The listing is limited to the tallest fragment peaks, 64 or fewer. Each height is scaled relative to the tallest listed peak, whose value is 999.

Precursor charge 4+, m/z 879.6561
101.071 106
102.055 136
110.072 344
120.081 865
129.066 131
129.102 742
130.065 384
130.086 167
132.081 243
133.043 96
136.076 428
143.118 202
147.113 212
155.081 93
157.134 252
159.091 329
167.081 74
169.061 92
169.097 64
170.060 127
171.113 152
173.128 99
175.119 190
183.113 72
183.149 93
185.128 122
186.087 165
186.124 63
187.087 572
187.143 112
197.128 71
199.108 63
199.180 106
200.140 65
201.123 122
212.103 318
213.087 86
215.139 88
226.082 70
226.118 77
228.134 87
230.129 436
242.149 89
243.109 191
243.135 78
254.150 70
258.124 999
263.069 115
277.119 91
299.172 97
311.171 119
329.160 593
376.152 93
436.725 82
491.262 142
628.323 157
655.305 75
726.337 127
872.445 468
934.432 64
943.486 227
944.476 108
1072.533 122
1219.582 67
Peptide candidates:
#1 AWALGQGLEC(cam)FETSVKEM(ox)ENFEAPFHC(cam)LAK (confidence 0.90)
Molecular formula: C156H231N39O48S3
Precursor error: -1.2 ppm
Matched intensity: 66%
Bond coverage: 9 of 29
From protein: Intraflagellar transport protein 27 homolog (IFT27, Q9BW83)
Position in protein: 140-169
Protein's organism: Homo sapiens
Observed mass: 3514.595 Da
Ions assigned:
ion	m/z
y1	147.113
y4	491.262
y5	628.323
y7	872.445
y7++	436.725
y8	943.486
y9	1072.533
y10	1219.582
b2	258.124
b3	329.160
y1-H2O	129.102
y1-NH3	130.086
y2-H2O	200.140
y2-NH3	201.123
a2	230.129
int(LG-CO)	143.118
int(AL-CO)	157.134
int(AP)	169.097
int(LG)	171.113
int(AL)	185.128
int(GQ)	186.087
int(LE-CO)	215.139
int(ALG)	242.149
int(GQG)	243.109
int(LE)	243.135
int(FE)	277.119
int(LGQ)	299.172
int(PFHC(cam)L)	655.305
int(PFHC(cam)LA)	726.337
Q immonium	101.071
E immonium	102.055
H immonium	110.072
F immonium	120.081
C(cam) immonium	133.043
W immonium	159.091

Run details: Sample: Homo sapiens. Conditions of this sample: material: primary fibroblasts; treatment: interleukin 1-beta; extract: cytoplasmic fraction; method: Q Exactive, data-dependent, label-free. Protein digestion was performed with trypsin. Fragmentation was carried out by HCD.